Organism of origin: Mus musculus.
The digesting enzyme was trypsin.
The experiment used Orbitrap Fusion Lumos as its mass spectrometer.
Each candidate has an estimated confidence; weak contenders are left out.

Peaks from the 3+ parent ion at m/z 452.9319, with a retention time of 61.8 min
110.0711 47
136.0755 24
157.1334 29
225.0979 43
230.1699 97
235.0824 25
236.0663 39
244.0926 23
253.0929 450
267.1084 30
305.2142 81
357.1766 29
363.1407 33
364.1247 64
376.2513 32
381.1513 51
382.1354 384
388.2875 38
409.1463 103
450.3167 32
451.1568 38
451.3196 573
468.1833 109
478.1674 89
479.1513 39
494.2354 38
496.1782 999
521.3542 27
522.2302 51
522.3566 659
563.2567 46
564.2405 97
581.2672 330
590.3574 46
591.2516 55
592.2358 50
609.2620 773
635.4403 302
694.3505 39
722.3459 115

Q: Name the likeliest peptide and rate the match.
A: DHENIIIAK[+304.2071]
Posterior probability: 0.99
Other possibilities: nothing close

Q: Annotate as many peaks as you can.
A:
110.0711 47 Imm-H
136.0755 24 none
157.1334 29 none
225.0979 43 a2+
230.1699 97 none
235.0824 25 b2-H2O+
236.0663 39 none
244.0926 23 int EN
253.0929 450 b2+
267.1084 30 int HE
305.2142 81 whole tag
357.1766 29 int ENI
363.1407 33 int HEN-H2O
364.1247 64 b3-H2O+
376.2513 32 none
381.1513 51 int HEN
382.1354 384 b3+
388.2875 38 none
409.1463 103 none
450.3167 32 none
451.1568 38 none
451.3196 573 y1+
468.1833 109 a4+
478.1674 89 b4-H2O+
479.1513 39 b4-NH3+
494.2354 38 int HENI
496.1782 999 b4+
521.3542 27 none
522.2302 51 none
522.3566 659 y2+
563.2567 46 none
564.2405 97 none
581.2672 330 a5+
590.3574 46 none
591.2516 55 b5-H2O+
592.2358 50 b5-NH3+
609.2620 773 b5+
635.4403 302 y3+
694.3505 39 a6+
722.3459 115 b6+

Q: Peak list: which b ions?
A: b2, b3, b4, b5 and b6.

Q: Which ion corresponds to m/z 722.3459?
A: m/z 722.3459: b6+, the first 6 residues (DHENII), charge 1+.

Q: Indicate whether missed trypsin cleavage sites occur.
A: None.

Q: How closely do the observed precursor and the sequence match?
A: The m/z calculates to 452.9317, so the error is +0.4 ppm.